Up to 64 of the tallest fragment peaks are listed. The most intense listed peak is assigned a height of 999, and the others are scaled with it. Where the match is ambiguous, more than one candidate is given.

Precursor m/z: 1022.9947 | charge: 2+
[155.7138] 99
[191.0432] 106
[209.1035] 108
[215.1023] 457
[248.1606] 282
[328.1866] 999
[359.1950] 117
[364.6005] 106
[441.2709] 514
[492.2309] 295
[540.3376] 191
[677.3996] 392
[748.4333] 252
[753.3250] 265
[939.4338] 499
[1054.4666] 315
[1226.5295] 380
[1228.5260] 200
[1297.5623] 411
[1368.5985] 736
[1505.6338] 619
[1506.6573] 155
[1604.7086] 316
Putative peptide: DVLIVHAAGN(+0.98)DGYNIDETK, probability 0.98
Molecular formula: C88H137N23O33; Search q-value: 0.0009; Precursor neutral mass: 2043.975 Da
Peak assignments: {"y2": 248.1606, "y4": 492.2309, "y8": 939.4338, "y9": 1054.4666, "y11": 1226.5295, "y12": 1297.5623, "y13": 1368.5985, "y14": 1505.6338, "y14(2+)": 753.3250, "y15": 1604.7086, "b2": 215.1023, "b3": 328.1866, "b4": 441.2709, "b5": 540.3376, "b6": 677.3996, "b7": 748.4333, "y3-18": 359.1950, "HA internal": 209.1035}

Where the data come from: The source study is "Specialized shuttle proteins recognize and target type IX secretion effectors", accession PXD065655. Sample from Flavobacterium johnsoniae. Sample details: strain: CJ1827 (streptomycin-resistant derivative of ATCC 17061); material: cell lysate; medium: Casitone Yeast Extract (CYE); extract: anti-GFP co-immunoprecipitation after DSSO cross-linking. Proteins were subjected to digestion with trypsin. Instrument used: Q Exactive Plus. Fragments with a clear isotope pattern were recalculated as singly charged ions.